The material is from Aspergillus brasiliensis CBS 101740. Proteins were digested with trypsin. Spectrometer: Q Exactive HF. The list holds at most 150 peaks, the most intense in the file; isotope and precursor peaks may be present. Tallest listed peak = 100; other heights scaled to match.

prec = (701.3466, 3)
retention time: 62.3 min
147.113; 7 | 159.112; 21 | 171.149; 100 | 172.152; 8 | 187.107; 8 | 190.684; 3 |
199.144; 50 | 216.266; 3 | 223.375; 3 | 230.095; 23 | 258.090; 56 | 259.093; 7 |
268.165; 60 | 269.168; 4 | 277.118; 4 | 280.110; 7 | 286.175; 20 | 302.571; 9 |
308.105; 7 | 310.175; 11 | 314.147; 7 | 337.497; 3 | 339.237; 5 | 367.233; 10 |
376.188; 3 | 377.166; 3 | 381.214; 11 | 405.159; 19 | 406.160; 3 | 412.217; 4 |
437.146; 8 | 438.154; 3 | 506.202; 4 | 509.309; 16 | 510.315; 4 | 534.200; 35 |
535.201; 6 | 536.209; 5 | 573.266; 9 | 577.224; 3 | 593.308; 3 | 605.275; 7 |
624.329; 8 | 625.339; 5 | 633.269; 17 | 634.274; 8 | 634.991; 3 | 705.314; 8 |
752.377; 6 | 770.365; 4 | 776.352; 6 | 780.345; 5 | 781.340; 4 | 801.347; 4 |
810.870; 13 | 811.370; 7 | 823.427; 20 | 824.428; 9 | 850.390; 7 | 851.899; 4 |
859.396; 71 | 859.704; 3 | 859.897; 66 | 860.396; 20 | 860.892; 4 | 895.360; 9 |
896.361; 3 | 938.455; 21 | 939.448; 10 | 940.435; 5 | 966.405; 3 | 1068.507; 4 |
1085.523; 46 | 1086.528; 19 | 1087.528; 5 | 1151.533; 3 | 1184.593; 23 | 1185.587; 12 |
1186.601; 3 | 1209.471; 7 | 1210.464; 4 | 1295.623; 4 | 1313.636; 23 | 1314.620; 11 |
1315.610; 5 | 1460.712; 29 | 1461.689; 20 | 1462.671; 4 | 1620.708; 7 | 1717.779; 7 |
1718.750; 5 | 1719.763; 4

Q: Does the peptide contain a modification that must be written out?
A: Yes. Reportable: carbamidomethylation on C6.

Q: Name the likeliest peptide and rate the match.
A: VVSVPC(+57.02)FEVFDAQDKAYK 0.99

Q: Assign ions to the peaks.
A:
* 147.113 = y1+
* 159.112 = internal-VS-CO
* 171.149 = a2+
* 172.152 = a2+ isotope
* 187.107 = internal-VS
* 199.144 = b2+
* 230.095 = internal-PC(+57.02)-CO
* 258.090 = internal-PC(+57.02)
* 259.093 = internal-PC(+57.02) isotope
* 268.165 = b3-H2O+
* 269.168 = b3-H2O+ isotope
* 277.118 = internal-FE
* 280.110 = internal-C(+57.02)F-CO
* 286.175 = b3+
* 308.105 = internal-C(+57.02)F
* 310.175 = y2+
* 367.233 = b4-H2O+
* 376.188 = internal-FEV
* 381.214 = y3+
* 405.159 = internal-PC(+57.02)F
* 406.160 = internal-PC(+57.02)F isotope
* 412.217 = y7++
* 437.146 = internal-C(+57.02)FE
* 438.154 = internal-C(+57.02)FE isotope
* 509.309 = y4+
* 510.315 = y4+ isotope
* 534.200 = internal-PC(+57.02)FE
* 535.201 = internal-PC(+57.02)FE isotope
* 624.329 = y5+
* 633.269 = internal-PC(+57.02)FEV
* 634.274 = internal-PC(+57.02)FEV isotope
* 810.870 = y13++
* 811.370 = y13++ isotope
* 823.427 = y7+
* 824.428 = y7+ isotope
* 850.390 = y14-H2O++
* 859.396 = y14++
* 859.897 = y14++ isotope
* 860.396 = y14++ 2nd isotope
* 860.892 = y14++ 3rd isotope
* 938.455 = y8+
* 1068.507 = y9-NH3+
* 1085.523 = y9+
* 1086.528 = y9+ isotope
* 1087.528 = y9+ 2nd isotope
* 1184.593 = y10+
* 1185.587 = y10+ isotope
* 1186.601 = y10+ 2nd isotope
* 1295.623 = y11-H2O+
* 1313.636 = y11+
* 1460.712 = y12+
* 1717.779 = y14+

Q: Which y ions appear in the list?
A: y1, y2, y3, y4, y5, y7, y8, y9, y10, y11, y12, y13 and y14.

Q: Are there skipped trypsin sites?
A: Yes, 1: after K15.

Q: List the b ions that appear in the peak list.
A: b2 and b3.

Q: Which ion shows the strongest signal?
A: The m/z 171.149 peak is a2+, meaning the first 2 residues (VV), charge 1+, minus CO.